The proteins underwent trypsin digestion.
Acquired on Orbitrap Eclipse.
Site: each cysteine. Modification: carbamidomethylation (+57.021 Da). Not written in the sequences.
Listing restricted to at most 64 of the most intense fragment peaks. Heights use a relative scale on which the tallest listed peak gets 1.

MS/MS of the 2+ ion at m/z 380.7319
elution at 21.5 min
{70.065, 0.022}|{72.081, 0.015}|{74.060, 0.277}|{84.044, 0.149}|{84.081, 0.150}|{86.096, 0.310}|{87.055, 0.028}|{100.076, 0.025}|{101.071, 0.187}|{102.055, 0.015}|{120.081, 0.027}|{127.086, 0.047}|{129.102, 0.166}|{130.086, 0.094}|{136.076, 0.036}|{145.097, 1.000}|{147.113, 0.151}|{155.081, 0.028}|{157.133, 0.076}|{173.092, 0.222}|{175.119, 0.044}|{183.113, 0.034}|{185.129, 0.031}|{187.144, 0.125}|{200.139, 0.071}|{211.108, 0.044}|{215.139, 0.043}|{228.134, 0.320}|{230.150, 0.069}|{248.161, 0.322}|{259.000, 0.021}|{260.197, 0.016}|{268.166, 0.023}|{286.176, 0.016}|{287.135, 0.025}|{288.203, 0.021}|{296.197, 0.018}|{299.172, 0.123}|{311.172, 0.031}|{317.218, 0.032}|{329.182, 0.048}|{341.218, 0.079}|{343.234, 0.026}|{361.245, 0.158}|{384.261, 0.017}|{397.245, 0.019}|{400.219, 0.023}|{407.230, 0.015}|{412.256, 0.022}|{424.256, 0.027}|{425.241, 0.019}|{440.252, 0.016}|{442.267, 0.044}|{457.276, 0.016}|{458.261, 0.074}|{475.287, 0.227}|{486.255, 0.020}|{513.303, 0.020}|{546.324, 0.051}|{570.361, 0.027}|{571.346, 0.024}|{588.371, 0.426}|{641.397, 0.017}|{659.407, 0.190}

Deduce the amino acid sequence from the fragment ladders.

Converting the precursor at m/z 380.7319 (2+) to neutral mass gives 759.449 Da.

With water plus a proton (19.018) as the starting point, the y ladder from the C-terminus reads:
y1 147.113: +128.095 = K
y2 248.161: +101.048 = T
y3 361.245: +113.084 = L/I
y4 475.287: +114.042 = N
y5 588.371: +113.084 = L/I
y6 659.407: +71.036 = A
The last y ion falls 101.05 short of MH+, which corresponds to T

In the b series, reading runs from the N-terminus and begins at a proton (1.007):
b2 173.092: +172.085 = a gap, perhaps A + T
b3 286.176: +113.084 = L/I
b4 400.219: +114.043 = N
b5 513.303: +113.084 = L/I
Between the last b ion and the whole peptide (MH+ - H2O): 229.14 = a gap, perhaps K + T

The peptide comes out as TALNLTK, calculated mass 759.449 Da. Caveat: nothing in these steps tells L from I.

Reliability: 0.99
Peak identities:
y1	147.113
y2	248.161
y3	361.245
y4	475.287
y5	588.371
y6	659.407
b2	173.092
b3	286.176
b4	400.219
b5	513.303
y1-H2O	129.102
y1-NH3	130.086
y2-H2O	230.150
y3-H2O	343.234
y4-H2O	457.276
y4-NH3	458.261
y5-H2O	570.361
y5-NH3	571.346
y6-H2O	641.397
b2-H2O	155.081
b3-H2O	268.166
a1	74.060
a2	145.097
AL-CO internal	157.133
AL internal	185.129
LT-CO internal	187.144
LN-CO internal	200.139
LT internal	215.139
LN internal	228.134
ALN internal	299.172
NLT-H2O internal	311.172
NLT internal	329.182
LNL internal	341.218
ALNL internal	412.256
LNLT internal	442.267
imm(K-NH3)	84.081
imm(L/I)	86.096
imm(N)	87.055